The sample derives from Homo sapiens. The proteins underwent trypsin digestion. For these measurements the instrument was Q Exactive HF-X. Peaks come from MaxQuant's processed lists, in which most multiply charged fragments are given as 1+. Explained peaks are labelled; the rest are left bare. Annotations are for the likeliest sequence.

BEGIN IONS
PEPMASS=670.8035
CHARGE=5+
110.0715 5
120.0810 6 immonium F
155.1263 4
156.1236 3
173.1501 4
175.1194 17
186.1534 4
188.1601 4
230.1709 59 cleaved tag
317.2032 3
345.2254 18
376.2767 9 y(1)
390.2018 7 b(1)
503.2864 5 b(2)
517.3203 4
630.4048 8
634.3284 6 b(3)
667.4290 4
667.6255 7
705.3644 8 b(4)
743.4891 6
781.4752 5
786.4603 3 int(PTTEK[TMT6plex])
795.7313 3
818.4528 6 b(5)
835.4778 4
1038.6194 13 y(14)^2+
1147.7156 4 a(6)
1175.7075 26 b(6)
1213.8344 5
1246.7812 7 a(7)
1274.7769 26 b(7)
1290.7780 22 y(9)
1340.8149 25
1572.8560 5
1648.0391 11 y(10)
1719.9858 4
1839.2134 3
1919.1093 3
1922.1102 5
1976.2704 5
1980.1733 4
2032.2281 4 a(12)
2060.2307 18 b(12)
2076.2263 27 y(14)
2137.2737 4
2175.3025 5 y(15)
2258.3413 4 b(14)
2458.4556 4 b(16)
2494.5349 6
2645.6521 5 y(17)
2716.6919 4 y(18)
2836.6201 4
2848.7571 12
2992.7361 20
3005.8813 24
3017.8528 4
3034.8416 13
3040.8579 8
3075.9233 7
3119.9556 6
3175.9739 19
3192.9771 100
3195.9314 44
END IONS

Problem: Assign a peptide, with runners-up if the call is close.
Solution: [TMT6plex]-C[Carbamidomethyl]LMALK[TMT6plex]VPTTEK[TMT6plex]PTVTVNFRK[TMT6plex] - 99%

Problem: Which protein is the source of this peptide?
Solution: Eukaryotic translation initiation factor 4 gamma 1 (EIF4G1, Q04637), residues 821 to 841.

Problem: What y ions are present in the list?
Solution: y1, y9, y10, y14, y15, y17 and y18.